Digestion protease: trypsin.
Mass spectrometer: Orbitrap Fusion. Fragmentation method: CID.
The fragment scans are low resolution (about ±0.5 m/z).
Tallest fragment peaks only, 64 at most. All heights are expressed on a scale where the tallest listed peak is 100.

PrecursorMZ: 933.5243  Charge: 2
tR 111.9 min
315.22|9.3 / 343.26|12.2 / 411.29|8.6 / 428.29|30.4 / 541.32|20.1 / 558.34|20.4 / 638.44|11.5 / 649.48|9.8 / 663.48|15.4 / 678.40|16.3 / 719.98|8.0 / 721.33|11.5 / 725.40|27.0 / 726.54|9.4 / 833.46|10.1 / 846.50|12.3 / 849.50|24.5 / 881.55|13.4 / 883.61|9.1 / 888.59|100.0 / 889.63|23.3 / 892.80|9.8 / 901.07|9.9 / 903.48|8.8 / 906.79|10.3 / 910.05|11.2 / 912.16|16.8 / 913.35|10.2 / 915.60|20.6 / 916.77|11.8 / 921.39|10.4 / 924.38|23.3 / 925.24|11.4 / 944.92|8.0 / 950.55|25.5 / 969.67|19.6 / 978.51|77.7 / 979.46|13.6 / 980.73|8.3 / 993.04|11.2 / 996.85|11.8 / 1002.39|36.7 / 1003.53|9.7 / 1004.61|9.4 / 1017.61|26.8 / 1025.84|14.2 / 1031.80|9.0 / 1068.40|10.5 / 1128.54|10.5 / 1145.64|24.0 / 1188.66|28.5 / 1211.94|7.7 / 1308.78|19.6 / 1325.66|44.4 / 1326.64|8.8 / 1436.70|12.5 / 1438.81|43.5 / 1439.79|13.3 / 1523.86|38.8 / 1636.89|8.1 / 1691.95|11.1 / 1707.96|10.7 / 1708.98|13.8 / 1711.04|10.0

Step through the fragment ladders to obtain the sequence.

Precursor (2+) at m/z 933.5243: neutral mass 1865.034 Da.

The y-ion series, read from the C-terminus, with a start of 19.018 (water plus a proton):
y ion 428.29: +409.27 = a gap, not read here
y ion 678.40: +250.11 = maybe H + L/I, or S + Y; order not shown
y ion 888.59: +210.19 = maybe L/I + P; order not shown
y ion 1017.61: +129.02 = E
y ion 1145.64: +128.03 = Q
y ion 1308.78: +163.14 = Y
y ion 1436.70: +127.92 = Q
y ion 1523.86: +87.16 = S
Spacing between the final y ion and MH+: 342.18 = L/I with the terminal +229.16

b ions in order from the N-terminus, measured from a proton (1.007):
b1 343.26: +342.25 = L/I with the terminal +229.16
b3 558.34: +215.08 = maybe N + T, or Q + S; order not shown
b4 721.33: +162.99 = Y
b5 849.50: +128.17 = Q
b6 978.51: +129.01 = E
b8 1188.66: +210.15 = maybe L/I + P; order not shown
b9 1325.66: +137.00 = H
b10 1438.81: +113.15 = L/I
b ion 1691.95: +253.14 = maybe P + R; order not shown
Last b -> MH+ - H2O (whole peptide): 156.08 = R

So far the sequence reads [+229.1629]-LSQYQE[gap 210.15]HL[gap 253.14]R, with masses in place of the unread parts. Each L may be isoleucine.

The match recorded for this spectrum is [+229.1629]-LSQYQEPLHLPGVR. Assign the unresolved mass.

- PL: calculated 210.137, observed 210.15
- PGV: calculated 253.143, observed 253.14
The whole peptide comes to 1865.036 Da, against 1865.034 measured.

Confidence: 99%
Peak annotations: 315.22: a(1), 343.26: b(1), 411.29: y(4)-NH3, 428.29: y(4), 541.32: y(5) or b(3)-NH3, 558.34: b(3), 663.48: b(9)²⁺, 678.40: y(6), 719.98: b(10)²⁺, 721.33: b(4), 846.50: b(13)²⁺, 849.50: b(5), 888.59: y(8), 889.63: y(8) 13C, 924.38: parent-H2O²⁺, 950.55: a(6), 978.51: b(6), 979.46: b(6) 13C, 1017.61: y(9), 1145.64: y(10), 1188.66: b(8), 1308.78: y(11), 1325.66: b(9), 1326.64: b(9) 13C, 1436.70: y(12), 1438.81: b(10), 1439.79: b(10) 13C, 1523.86: y(13), 1691.95: b(13)